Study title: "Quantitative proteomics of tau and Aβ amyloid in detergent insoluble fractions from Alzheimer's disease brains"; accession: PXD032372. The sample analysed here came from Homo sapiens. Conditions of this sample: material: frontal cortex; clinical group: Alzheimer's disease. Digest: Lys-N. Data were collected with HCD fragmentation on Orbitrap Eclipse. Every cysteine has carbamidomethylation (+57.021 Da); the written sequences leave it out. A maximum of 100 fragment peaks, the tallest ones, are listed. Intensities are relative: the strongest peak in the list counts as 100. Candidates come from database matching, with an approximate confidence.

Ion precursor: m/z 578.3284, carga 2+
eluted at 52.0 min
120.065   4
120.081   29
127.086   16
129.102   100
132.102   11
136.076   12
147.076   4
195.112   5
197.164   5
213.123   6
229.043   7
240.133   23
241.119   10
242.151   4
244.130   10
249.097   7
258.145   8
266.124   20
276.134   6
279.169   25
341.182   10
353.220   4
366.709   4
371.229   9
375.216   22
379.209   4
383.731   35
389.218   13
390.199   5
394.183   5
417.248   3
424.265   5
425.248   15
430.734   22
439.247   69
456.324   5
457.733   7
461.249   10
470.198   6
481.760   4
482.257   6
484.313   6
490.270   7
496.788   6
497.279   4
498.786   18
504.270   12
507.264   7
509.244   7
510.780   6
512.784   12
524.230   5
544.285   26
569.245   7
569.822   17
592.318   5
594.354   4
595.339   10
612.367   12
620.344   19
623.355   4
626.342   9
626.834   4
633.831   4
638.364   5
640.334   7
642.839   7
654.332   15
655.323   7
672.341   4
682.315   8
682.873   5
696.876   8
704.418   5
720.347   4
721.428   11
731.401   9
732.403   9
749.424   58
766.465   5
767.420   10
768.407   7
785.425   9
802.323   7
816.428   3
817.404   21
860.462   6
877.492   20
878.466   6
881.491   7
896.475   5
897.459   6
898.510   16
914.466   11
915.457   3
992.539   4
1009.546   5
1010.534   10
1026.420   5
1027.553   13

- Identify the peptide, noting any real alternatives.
  KELLQHQFL
Certainty: very strong, 99%

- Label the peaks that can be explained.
    120.08 F immonium
  132.10 y1
  240.13 b2-H2O
  241.12 b2-NH3
  242.15 LQ internal
  258.15 b2
  266.12 QH internal
  276.13 QF internal
  279.17 y2
  353.22 b3-H2O
  366.71 b6-NH3++
  371.23 b3
  375.22 b6++
  379.21 LQH internal
  389.22 y3-H2O
  390.20 y3-NH3
  394.18 QHQ internal
  430.73 b7-NH3++
  439.25 b7++
  484.31 b4
  504.27 b8-NH3++
  507.26 LQHQ internal
  512.78 b8++
  544.29 y4
  569.82 prec-NH3++
  594.35 b5-H2O
  595.34 b5-NH3
  612.37 b5
  655.32 y5-NH3
  672.34 y5
  732.40 b6-NH3
  749.42 b6
  768.41 y6-NH3
  785.43 y6
  860.46 b7-NH3
  877.49 b7
  881.49 y7-NH3
  898.51 y7
  1009.55 y8-H2O
  1010.53 y8-NH3
  1027.55 y8

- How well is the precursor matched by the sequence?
  A theoretical m/z of 578.3297 puts the error at -2.2 ppm.

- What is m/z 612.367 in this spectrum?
  Ion b5 is the peak at m/z 612.367: the first 5 residues (KELLQ), charge 1+.